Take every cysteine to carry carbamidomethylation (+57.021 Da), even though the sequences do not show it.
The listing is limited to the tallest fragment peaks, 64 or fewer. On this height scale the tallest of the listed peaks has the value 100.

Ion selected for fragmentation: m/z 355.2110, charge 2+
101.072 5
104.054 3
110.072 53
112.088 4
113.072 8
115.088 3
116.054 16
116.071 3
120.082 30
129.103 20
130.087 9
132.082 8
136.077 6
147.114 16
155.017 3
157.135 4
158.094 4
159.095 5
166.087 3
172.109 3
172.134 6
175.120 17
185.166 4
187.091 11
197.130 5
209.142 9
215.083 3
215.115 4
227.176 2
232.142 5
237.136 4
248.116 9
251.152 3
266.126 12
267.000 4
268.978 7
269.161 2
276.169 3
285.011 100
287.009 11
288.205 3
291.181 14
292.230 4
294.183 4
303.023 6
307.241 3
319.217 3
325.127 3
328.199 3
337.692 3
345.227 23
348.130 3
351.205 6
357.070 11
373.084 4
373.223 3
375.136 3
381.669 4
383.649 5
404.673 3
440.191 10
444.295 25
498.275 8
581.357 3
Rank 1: GAHVLGR [98%]
Precursor mass error: +6.1 ppm
Matched intensity: 31%
Bonds covered: 5 of 6
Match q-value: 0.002
Protein match: Cytochrome c peroxidase, mitochondrial (CCP1, Q5AEN1)
Residues: 245-251
Order not fixed by the main ion series: G1-A2
Peak labels:
101.072,a(2)
110.072,immonium H
112.088,immonium R-17
158.094,y(1)-17
175.120,y(1)
215.115,y(2)-17
232.142,y(2)
248.116,b(3)-18
266.126,b(3)
291.181,y(5)(2+)
328.199,y(3)-17
345.227,y(3)
444.295,y(4)
581.357,y(5)

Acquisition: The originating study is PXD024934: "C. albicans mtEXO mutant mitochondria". The origin of the sample is Candida albicans. Recorded for this sample: material: isolated mitochondria; extract: FASP trypsin digest. Digestion enzyme: trypsin. Instrument used: LTQ Orbitrap Elite. Fragmentation used: HCD.